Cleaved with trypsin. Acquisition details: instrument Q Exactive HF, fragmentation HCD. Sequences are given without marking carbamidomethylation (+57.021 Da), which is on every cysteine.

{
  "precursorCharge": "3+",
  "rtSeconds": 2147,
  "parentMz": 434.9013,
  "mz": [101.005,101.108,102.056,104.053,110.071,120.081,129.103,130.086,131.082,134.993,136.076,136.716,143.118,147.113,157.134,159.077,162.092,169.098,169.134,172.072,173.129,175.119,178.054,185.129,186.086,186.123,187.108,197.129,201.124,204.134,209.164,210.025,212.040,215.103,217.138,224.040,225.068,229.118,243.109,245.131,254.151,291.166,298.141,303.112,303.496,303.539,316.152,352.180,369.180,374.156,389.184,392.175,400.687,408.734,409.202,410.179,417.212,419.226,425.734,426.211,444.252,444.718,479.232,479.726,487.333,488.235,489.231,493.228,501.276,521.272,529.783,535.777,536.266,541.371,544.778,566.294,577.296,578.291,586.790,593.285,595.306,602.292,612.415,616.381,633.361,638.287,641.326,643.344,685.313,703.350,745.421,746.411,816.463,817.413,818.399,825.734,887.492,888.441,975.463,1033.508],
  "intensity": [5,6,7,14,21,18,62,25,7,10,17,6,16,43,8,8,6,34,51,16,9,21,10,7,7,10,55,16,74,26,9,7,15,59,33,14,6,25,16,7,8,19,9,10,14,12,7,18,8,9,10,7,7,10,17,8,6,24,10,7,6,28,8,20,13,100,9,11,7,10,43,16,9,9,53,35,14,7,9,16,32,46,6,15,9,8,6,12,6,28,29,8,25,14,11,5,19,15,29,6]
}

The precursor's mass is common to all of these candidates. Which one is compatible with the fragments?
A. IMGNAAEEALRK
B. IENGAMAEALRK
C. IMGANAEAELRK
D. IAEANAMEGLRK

The answer is A.

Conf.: 0.99
Labelled peaks: [(101.108, "imm K"), (102.056, "imm E"), (104.053, "imm M"), (129.103, "y1-18"), (130.086, "y1-17"), (147.113, "y1"), (217.138, "a2"), (245.131, "b2"), (408.734, "y7^2+"), (444.252, "y8^2+"), (487.333, "y4"), (501.276, "y9^2+"), (521.272, "y10-17^2+"), (529.783, "y10^2+"), (586.790, "y11-17^2+"), (595.306, "y11^2+"), (616.381, "y5"), (745.421, "y6"), (816.463, "y7"), (887.492, "y8")]